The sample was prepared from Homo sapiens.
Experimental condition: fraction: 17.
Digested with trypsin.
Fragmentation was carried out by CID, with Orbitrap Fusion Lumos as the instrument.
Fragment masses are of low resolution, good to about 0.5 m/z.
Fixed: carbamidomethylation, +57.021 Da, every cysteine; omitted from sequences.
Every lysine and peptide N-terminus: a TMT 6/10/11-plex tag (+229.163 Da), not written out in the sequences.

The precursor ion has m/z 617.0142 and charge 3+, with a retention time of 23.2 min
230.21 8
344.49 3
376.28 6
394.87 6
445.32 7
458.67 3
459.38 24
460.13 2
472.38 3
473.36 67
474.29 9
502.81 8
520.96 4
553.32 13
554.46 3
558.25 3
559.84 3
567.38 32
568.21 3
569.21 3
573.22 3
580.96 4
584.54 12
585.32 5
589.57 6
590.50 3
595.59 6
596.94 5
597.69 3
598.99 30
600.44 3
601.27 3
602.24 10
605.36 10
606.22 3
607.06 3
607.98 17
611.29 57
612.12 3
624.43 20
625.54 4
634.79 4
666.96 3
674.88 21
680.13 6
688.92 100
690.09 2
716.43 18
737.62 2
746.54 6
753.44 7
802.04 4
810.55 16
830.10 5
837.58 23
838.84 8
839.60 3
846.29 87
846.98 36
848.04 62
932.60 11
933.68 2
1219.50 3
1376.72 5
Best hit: NKSESENEPK - 0.99
PTMs: only the fixed ones
Molecular formula: C70[13C]12H136N17[15N]3O27
Calculated mass: 1848.0197 Da
Error: +0.6 ppm
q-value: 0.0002
Source protein: Cell division cycle-associated protein 2 (CDCA2, Q69YH5)
Residues: 696-705
Ion assignments:
376.28  y(1)
394.87  b(3)(2+)
459.38  b(4)(2+)
473.36  y(2)
474.29  y(2) M+1
502.81  b(5)(2+) or y(9)(3+)
567.38  b(6)(2+)
584.54  y(3)-H2O
602.24  y(3)
611.29  p-H2O(3+)
624.43  b(7)(2+)
688.92  b(8)(2+)
716.43  y(4)
737.62  b(9)(2+)
753.44  y(9)(2+)
932.60  y(6)
933.68  y(6) M+1
1376.72  b(8)